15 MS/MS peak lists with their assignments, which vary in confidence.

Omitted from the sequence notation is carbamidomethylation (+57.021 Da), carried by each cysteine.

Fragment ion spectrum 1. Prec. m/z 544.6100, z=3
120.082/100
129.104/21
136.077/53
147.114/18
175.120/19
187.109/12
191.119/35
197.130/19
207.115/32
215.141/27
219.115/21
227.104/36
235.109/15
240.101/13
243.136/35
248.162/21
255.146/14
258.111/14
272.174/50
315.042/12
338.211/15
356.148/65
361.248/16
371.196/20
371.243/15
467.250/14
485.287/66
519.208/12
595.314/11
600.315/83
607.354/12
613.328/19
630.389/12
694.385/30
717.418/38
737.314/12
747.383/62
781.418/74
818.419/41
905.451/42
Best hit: ELLEQISAFDNVPR isolated at M+1, very likely
Peak annotations:
| m/z | ion |
|---|---|
| 175.120 | y1 |
| 272.174 | y2 |
| 371.243 | y3 |
| 485.287 | y4 |
| 600.315 | y5 |
| 747.383 | y6 |
| 818.419 | y7 |
| 905.451 | y8 |
| 243.136 | b2 |
| 613.328 | b5 |
| 255.146 | y2-NH3 |
| 338.211 | b3-H2O |
| 467.250 | b4-H2O |
| 595.314 | b5-H2O |
| 215.141 | a2 |
| 191.119 | int(AF-CO) |
| 197.130 | int(VP) |
| 219.115 | int(AF) |
| 240.101 | int(EQ-H2O) |
| 258.111 | int(EQ) |
| 371.196 | int(LEQ) |
| 120.082 | imm. F |

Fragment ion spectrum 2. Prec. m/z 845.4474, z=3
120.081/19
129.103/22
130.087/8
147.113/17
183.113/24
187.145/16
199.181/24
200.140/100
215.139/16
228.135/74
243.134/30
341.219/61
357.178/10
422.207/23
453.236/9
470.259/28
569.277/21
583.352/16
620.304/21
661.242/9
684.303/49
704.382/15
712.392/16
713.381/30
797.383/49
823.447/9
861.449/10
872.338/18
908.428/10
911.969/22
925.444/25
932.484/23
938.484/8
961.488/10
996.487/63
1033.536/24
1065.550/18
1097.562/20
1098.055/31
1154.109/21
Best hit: NLLELEVQKEQTLAQIDFM[+15.9949]QK, near certain
Peak annotations:
| m/z | ion |
|---|---|
| 147.113 | y1 |
| 422.207 | y3 |
| 569.277 | y4 |
| 684.303 | y5 |
| 797.383 | y6 |
| 925.444 | y7 |
| 996.487 | y8 |
| 911.969 | y15++ |
| 1097.562 | y18++ |
| 1154.109 | y19++ |
| 228.135 | b2 |
| 341.219 | b3 |
| 470.259 | b4 |
| 583.352 | b5 |
| 712.392 | b6 |
| 713.381 | b12++ |
| 129.103 | y1-H2O |
| 130.087 | y1-NH3 |
| 620.304 | y5-CH4SO |
| 861.449 | y7-CH4SO |
| 908.428 | y7-NH3 |
| 932.484 | y8-CH4SO |
| 453.236 | b4-NH3 |
| 704.382 | b12-H2O++ |
| 200.140 | a2 |
| 187.145 | int(TL-CO) |
| 215.139 | int(TL) |
| 243.134 | int(LE) |
| 357.178 | int(EVQ) |
| 120.081 | imm. F |
| 1098.055 | y18++ isotope |

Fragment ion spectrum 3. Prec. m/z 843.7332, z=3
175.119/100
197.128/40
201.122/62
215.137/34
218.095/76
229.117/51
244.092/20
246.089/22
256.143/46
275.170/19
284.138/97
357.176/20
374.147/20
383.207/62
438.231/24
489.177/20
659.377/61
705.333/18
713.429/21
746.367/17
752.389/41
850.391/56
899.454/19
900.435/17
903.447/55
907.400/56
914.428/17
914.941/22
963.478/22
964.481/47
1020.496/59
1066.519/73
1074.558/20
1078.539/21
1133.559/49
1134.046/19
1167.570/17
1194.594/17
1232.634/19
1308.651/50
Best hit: NMQDLVEDFKN[+0.9840]KYEDEINKR, near certain
Peak annotations:
| m/z | ion |
|---|---|
| 175.119 | y1 |
| 659.377 | y5 |
| 903.447 | y7 |
| 1066.519 | y8 |
| 1194.594 | y9 |
| 914.941 | y14++ |
| 964.481 | y15++ |
| 1078.539 | y17++ |
| 246.089 | b2 |
| 374.147 | b3 |
| 489.177 | b4 |
| 1133.559 | y18-H2O++ |
| 1134.046 | y18-NH3++ |
| 218.095 | a2 |
| 357.176 | int(QDL) |

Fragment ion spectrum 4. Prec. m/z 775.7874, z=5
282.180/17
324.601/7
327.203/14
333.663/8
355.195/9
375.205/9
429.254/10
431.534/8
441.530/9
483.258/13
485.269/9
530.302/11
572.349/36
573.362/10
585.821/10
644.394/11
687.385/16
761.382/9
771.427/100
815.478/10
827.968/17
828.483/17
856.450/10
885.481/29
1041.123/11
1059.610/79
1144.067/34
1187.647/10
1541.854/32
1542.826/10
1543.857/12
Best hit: VNLFTDFDKYMTISDEWDIPEKQPFKDLGNLR, very likely
Peak annotations:
| m/z | ion |
|---|---|
| 572.349 | y5 |
| 687.385 | y6 |
| 815.478 | y7 |
| 1059.610 | y9 |
| 530.302 | y9++ |
| 1187.647 | y10 |
| 1541.854 | y13 |
| 771.427 | y13++ |
| 827.968 | y14++ |
| 885.481 | y15++ |
| 1144.067 | y19++ |
| 327.203 | b3 |
| 585.821 | y10-NH3++ |
| 355.195 | int(PEK) |
| 375.205 | int(NLF) |
| 483.258 | int(PEKQ) |

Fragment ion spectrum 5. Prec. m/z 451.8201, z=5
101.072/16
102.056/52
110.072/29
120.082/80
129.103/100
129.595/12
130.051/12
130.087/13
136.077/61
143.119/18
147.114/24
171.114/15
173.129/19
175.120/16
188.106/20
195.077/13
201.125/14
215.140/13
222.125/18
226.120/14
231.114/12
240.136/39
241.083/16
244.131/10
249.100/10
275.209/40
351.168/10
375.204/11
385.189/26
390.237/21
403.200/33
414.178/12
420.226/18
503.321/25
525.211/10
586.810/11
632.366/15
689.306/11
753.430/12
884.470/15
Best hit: EKYQEEFEHFQQELDKK, very likely
Peak annotations:
| m/z | ion |
|---|---|
| 147.114 | y1 |
| 275.209 | y2 |
| 390.237 | y3 |
| 503.321 | y4 |
| 632.366 | y5 |
| 586.810 | y9++ |
| 129.103 | y1-H2O |
| 130.087 | y1-NH3 |
| 129.595 | y2-NH3++ |
| 240.136 | b2-H2O |
| 403.200 | b3-H2O |
| 102.056 | a1 |
| 244.131 | int(DK) |
| 414.178 | int(FEH) |
| 420.226 | int(KYQ) |
| 101.072 | imm. Q |
| 110.072 | imm. H |
| 120.082 | imm. F |
| 136.077 | imm. Y |

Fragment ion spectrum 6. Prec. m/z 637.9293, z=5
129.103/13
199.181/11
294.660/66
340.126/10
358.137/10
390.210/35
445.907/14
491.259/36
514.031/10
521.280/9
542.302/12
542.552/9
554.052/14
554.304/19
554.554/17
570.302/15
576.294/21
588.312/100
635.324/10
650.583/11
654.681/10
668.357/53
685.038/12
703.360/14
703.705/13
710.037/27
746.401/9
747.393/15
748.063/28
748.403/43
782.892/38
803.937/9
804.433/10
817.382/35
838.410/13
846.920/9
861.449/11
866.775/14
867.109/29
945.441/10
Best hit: RGYYNGTKFHRIIKDFMIQGGDPTGTGR, very likely
Peak annotations:
| m/z | ion |
|---|---|
| 390.210 | y4 |
| 491.259 | y5 |
| 588.312 | y6 |
| 294.660 | y6++ |
| 817.382 | y9 |
| 945.441 | y10 |
| 846.920 | y16++ |
| 654.681 | y18+++ |
| 747.393 | b12++ |
| 803.937 | b13++ |
| 710.037 | b17+++ |
| 866.775 | b22+++ |
| 570.302 | y6-H2O |
| 838.410 | y16-NH3++ |
| 358.137 | int(QGGD) |
| 804.433 | b13++ isotope |
| 867.109 | b22+++ isotope |

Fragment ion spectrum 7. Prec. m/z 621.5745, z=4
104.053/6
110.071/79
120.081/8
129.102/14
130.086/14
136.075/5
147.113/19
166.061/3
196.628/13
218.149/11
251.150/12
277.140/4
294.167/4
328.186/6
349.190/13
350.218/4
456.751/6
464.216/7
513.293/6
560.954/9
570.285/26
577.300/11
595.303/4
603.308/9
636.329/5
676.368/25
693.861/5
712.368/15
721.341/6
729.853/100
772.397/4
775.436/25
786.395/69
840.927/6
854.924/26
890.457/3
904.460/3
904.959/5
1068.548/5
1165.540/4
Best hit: HRWFFTSARPGDLHVVLDMAK, near certain
Peak annotations:
| m/z | ion |
|---|---|
| 147.113 | y1 |
| 218.149 | y2 |
| 349.190 | y3 |
| 464.216 | y4 |
| 577.300 | y5 |
| 676.368 | y6 |
| 775.436 | y7 |
| 456.751 | y8++ |
| 513.293 | y9++ |
| 294.167 | b2 |
| 595.303 | b9++ |
| 729.853 | b12++ |
| 786.395 | b13++ |
| 854.924 | b14++ |
| 570.285 | b14+++ |
| 904.460 | b15++ |
| 603.308 | b15+++ |
| 636.329 | b16+++ |
| 712.368 | b18+++ |
| 129.102 | y1-H2O |
| 130.086 | y1-NH3 |
| 277.140 | b2-NH3 |
| 721.341 | b12-NH3++ |
| 251.150 | int(LH) |
| 328.186 | int(VLD) |
| 350.218 | int(LHV) |
| 104.053 | imm. M |
| 110.071 | imm. H |
| 120.081 | imm. F |
| 904.959 | b15++ isotope |

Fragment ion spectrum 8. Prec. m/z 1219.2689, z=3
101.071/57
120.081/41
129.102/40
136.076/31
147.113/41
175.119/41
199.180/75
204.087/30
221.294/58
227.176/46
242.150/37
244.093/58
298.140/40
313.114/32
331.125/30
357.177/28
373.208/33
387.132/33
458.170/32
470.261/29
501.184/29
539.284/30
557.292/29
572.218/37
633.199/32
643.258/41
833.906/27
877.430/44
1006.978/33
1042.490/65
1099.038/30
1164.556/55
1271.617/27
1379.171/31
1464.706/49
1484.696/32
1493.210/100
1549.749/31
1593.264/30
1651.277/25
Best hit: LLQDSLGGNSQTIMIACVSPSDRDFMETLNTLK isolated at M+1, very likely
Peak annotations:
| m/z | ion |
|---|---|
| 147.113 | y1 |
| 833.906 | y14++ |
| 877.430 | y15++ |
| 1006.978 | y17++ |
| 1042.490 | y18++ |
| 1099.038 | y19++ |
| 1164.556 | y20++ |
| 1271.617 | y22++ |
| 1379.171 | y24++ |
| 1464.706 | y26++ |
| 1493.210 | y27++ |
| 1549.749 | y28++ |
| 1593.264 | y29++ |
| 227.176 | b2 |
| 470.261 | b4 |
| 557.292 | b5 |
| 129.102 | y1-H2O |
| 1484.696 | y27-NH3++ |
| 539.284 | b5-H2O |
| 199.180 | a2 |
| 242.150 | int(LQ) |
| 244.093 | int(QD) |
| 313.114 | int(QDS-H2O) |
| 331.125 | int(QDS) |
| 357.177 | int(LQD) |
| 101.071 | imm. Q |
| 120.081 | imm. F |

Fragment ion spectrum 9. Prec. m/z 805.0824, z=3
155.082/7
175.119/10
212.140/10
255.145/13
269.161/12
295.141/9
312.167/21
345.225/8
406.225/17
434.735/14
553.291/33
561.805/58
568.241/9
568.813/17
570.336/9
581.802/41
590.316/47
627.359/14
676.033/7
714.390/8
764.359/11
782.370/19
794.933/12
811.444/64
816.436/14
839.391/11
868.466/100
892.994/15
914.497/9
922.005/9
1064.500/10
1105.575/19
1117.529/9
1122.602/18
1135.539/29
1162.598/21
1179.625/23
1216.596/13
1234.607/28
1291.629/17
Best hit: GETGPSGPVGPAGAVGPR[+0.9840]GPSGPQGIR, near certain
Peak annotations:
| m/z | ion |
|---|---|
| 175.119 | y1 |
| 345.225 | y3 |
| 570.336 | y5 |
| 627.359 | y6 |
| 714.390 | y7 |
| 811.444 | y8 |
| 406.225 | y8++ |
| 868.466 | y9 |
| 434.735 | y9++ |
| 1122.602 | y11 |
| 561.805 | y11++ |
| 1179.625 | y12 |
| 590.316 | y12++ |
| 816.436 | y18++ |
| 914.497 | y20++ |
| 782.370 | b9 |
| 839.391 | b10 |
| 1064.500 | b13 |
| 1135.539 | b14 |
| 1234.607 | b15 |
| 1291.629 | b16 |
| 1105.575 | y11-NH3 |
| 553.291 | y11-NH3++ |
| 1162.598 | y12-NH3 |
| 581.802 | y12-NH3++ |
| 568.241 | b7-H2O |
| 764.359 | b9-H2O |
| 1117.529 | b14-H2O |
| 1216.596 | b15-H2O |
| 155.082 | int(GP) |
| 255.145 | int(PR[+0.9840]) |
| 312.167 | int(GPR[+0.9840]) |

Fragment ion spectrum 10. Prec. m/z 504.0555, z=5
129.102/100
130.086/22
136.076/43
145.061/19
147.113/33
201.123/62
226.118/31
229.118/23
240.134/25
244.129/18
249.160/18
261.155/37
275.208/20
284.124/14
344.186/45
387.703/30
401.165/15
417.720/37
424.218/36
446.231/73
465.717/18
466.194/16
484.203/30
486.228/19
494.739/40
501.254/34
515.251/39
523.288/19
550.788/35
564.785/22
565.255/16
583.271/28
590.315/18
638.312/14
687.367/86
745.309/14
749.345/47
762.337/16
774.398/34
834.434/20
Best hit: GSGREEEKGVVTN[+0.9840]GLDLSPADEKK, very likely
Peak annotations:
| m/z | ion |
|---|---|
| 147.113 | y1 |
| 275.208 | y2 |
| 590.315 | y5 |
| 687.367 | y6 |
| 344.186 | y6++ |
| 774.398 | y7 |
| 387.703 | y7++ |
| 145.061 | b2 |
| 745.309 | b7 |
| 465.717 | b9++ |
| 515.251 | b10++ |
| 564.785 | b11++ |
| 129.102 | y1-H2O |
| 130.086 | y1-NH3 |
| 284.124 | int(PAD) |
| 401.165 | int(N[+0.9840]GLD) |

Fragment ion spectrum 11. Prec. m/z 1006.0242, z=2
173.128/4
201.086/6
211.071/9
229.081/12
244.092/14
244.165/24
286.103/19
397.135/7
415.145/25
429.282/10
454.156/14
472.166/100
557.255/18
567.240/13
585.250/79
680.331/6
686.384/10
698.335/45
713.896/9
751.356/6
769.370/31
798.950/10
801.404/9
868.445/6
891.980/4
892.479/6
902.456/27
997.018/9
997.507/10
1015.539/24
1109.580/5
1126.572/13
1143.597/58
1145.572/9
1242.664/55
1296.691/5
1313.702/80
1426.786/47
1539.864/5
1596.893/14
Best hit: [+42.0106]-DAGEGLLAVQITDQEGKPK, near certain
Peak annotations:
| m/z | ion |
|---|---|
| 244.165 | y2 |
| 429.282 | y4 |
| 686.384 | y6 |
| 801.404 | y7 |
| 902.456 | y8 |
| 1015.539 | y9 |
| 1143.597 | y10 |
| 1242.664 | y11 |
| 1313.702 | y12 |
| 1426.786 | y13 |
| 713.896 | y13++ |
| 1539.864 | y14 |
| 1596.893 | y15 |
| 798.950 | y15++ |
| 891.980 | y17++ |
| 229.081 | b2 |
| 286.103 | b3 |
| 415.145 | b4 |
| 472.166 | b5 |
| 585.250 | b6 |
| 698.335 | b7 |
| 769.370 | b8 |
| 868.445 | b9 |
| 1109.580 | b11 |
| 1126.572 | y10-NH3 |
| 211.071 | b2-H2O |
| 397.135 | b4-H2O |
| 454.156 | b5-H2O |
| 567.240 | b6-H2O |
| 751.356 | b8-H2O |
| 201.086 | a2 |
| 557.255 | a6 |
| 997.018 | prec-H2O++ |
| 997.507 | prec-NH3++ |
| 244.092 | int(DQ) |
| 892.479 | y17++ isotope |

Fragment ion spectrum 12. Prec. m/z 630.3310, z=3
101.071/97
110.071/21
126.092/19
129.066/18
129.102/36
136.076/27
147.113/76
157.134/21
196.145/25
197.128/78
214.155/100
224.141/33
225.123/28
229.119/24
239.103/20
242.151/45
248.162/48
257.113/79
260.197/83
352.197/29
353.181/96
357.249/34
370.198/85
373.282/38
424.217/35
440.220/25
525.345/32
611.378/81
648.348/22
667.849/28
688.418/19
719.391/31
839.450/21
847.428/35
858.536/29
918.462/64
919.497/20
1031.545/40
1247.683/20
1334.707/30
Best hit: QLQALSSELAQARDETK isolated at M+1, very likely
Peak annotations:
| m/z | ion |
|---|---|
| 147.113 | y1 |
| 248.162 | y2 |
| 847.428 | y7 |
| 424.217 | y7++ |
| 918.462 | y8 |
| 1031.545 | y9 |
| 242.151 | b2 |
| 129.102 | y1-H2O |
| 224.141 | b2-H2O |
| 225.123 | b2-NH3 |
| 352.197 | b3-H2O |
| 353.181 | b3-NH3 |
| 101.071 | a1 |
| 214.155 | a2 |

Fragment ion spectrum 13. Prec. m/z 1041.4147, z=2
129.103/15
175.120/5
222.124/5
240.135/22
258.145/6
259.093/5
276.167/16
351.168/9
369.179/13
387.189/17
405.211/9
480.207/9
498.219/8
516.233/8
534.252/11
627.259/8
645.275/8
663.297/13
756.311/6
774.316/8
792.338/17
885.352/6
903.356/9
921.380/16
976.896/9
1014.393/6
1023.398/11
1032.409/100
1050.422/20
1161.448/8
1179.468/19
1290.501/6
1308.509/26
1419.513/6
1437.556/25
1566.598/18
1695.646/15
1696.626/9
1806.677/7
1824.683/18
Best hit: EKEEEEEEEEEEEETR, near certain
Peak annotations:
| m/z | ion |
|---|---|
| 175.120 | y1 |
| 276.167 | y2 |
| 405.211 | y3 |
| 534.252 | y4 |
| 663.297 | y5 |
| 792.338 | y6 |
| 921.380 | y7 |
| 1050.422 | y8 |
| 1179.468 | y9 |
| 1308.509 | y10 |
| 1437.556 | y11 |
| 1566.598 | y12 |
| 1695.646 | y13 |
| 1824.683 | y14 |
| 976.896 | y15++ |
| 258.145 | b2 |
| 387.189 | b3 |
| 516.233 | b4 |
| 645.275 | b5 |
| 774.316 | b6 |
| 903.356 | b7 |
| 1032.409 | b8 |
| 1161.448 | b9 |
| 1290.501 | b10 |
| 1806.677 | b14 |
| 240.135 | b2-H2O |
| 369.179 | b3-H2O |
| 498.219 | b4-H2O |
| 627.259 | b5-H2O |
| 756.311 | b6-H2O |
| 885.352 | b7-H2O |
| 1014.393 | b8-H2O |
| 259.093 | int(EE) |

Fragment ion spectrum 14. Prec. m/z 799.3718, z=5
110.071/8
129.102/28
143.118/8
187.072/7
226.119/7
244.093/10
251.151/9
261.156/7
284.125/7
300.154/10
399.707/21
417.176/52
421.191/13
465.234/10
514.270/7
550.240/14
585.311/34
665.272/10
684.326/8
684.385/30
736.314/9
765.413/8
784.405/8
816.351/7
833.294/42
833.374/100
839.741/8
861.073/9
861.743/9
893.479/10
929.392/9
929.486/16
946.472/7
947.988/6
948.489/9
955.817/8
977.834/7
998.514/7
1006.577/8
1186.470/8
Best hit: ERVEAVNMAEGIIHDTETKM[+15.9949]EEFKDQLPADECNK, toss-up; else ERVEAVNM[+15.9949]AEGIIHDTETKMEEFKDQLPADECNK, long shot
Too few site-determining ions to place the modification firmly.
Peak annotations, taking the likeliest candidate:
| m/z | ion |
|---|---|
| 261.156 | y2 |
| 421.191 | y3 |
| 550.240 | y4 |
| 665.272 | y5 |
| 736.314 | y6 |
| 417.176 | y7++ |
| 514.270 | b4 |
| 585.311 | b5 |
| 684.385 | b6 |
| 399.707 | b7++ |
| 465.234 | b8++ |
| 129.102 | y1-H2O |
| 929.392 | y8-NH3 |
| 284.125 | int(PAD) |
| 110.071 | imm. H |

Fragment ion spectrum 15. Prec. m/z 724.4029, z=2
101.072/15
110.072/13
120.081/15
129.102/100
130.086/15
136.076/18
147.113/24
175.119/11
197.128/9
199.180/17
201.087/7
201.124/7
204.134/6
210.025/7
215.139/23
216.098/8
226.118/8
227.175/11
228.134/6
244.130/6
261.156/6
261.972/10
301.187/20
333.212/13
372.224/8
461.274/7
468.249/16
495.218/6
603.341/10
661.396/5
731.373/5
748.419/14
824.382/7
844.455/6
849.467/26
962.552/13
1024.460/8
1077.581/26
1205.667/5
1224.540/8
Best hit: ELKDLTSSLQSVK, near certain
Peak annotations:
| m/z | ion |
|---|---|
| 147.113 | y1 |
| 333.212 | y3 |
| 461.274 | y4 |
| 661.396 | y6 |
| 748.419 | y7 |
| 849.467 | y8 |
| 962.552 | y9 |
| 1077.581 | y10 |
| 1205.667 | y11 |
| 603.341 | y11++ |
| 129.102 | y1-H2O |
| 130.086 | y1-NH3 |
| 468.249 | b4-H2O |
| 215.139 | a2 |
| 101.072 | imm. Q |

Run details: This sample is of Homo sapiens origin. Protease for the digest: trypsin. The technique used to fragment the peptides was HCD.